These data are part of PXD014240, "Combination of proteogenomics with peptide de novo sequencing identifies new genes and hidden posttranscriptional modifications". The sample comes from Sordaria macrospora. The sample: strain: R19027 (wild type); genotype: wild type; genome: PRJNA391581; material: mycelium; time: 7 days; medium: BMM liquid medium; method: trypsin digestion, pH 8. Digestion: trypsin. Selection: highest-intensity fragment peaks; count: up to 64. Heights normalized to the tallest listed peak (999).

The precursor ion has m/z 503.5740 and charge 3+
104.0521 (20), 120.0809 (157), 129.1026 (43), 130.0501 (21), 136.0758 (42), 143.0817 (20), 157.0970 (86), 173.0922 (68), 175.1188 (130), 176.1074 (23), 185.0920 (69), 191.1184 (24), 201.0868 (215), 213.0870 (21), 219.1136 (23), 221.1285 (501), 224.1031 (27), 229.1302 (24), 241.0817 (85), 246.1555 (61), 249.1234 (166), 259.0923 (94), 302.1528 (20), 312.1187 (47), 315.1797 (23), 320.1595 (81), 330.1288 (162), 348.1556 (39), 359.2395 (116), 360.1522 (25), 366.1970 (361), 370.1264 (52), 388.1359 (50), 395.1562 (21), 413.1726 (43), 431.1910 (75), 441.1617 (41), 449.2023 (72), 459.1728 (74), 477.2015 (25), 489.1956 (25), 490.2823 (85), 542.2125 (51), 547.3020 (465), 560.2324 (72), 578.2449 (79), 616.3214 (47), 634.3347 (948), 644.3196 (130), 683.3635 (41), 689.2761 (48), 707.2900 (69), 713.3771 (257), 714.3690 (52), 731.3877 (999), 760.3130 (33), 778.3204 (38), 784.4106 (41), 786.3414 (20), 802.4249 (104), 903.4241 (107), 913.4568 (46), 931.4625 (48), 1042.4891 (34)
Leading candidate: TFAEEEAPSGMLAR - 0.99
Calculated monoisotopic mass: 1507.6977 Da | Mass error: +1.6 ppm | Intensity explained: 89% | Bond coverage: 12 of 13 | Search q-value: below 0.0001 | Organism: Sordaria macrospora | Residues the ladder does not order: T1-F2
Peak annotations: 175.12: y1; 246.16: y2; 359.24: y3; 490.28: y4; 547.30: y5; 634.33: y6; 731.39: y7; 366.20: y7 2+; 802.42: y8; 931.46: y9; 249.12: b2; 320.16: b3; 449.20: b4; 578.24: b5; 707.29: b6; 778.32: b7; 229.13: y2-NH3; 616.32: y6-H2O; 713.38: y7-H2O; 784.41: y8-H2O; 913.46: y9-H2O; 1042.49: y10-H2O; 302.15: b3-H2O; 431.19: b4-H2O; 560.23: b5-H2O; 689.28: b6-H2O; 760.31: b7-H2O; 221.13: a2; 157.10: PS-CO internal; 173.09: AE-CO internal; 185.09: PS internal; 191.12: FA-CO internal; 201.09: AE internal; 219.11: FA internal; 241.08: EE-H2O internal; 259.09: EE internal; 312.12: AEE-H2O internal; 330.13: AEE internal; 348.16: FAE internal; 370.13: EEE-H2O internal; 388.14: EEE internal; 459.17: AEEE internal; 477.20: FAEE internal; 104.05: Imm-M; 120.08: Imm-F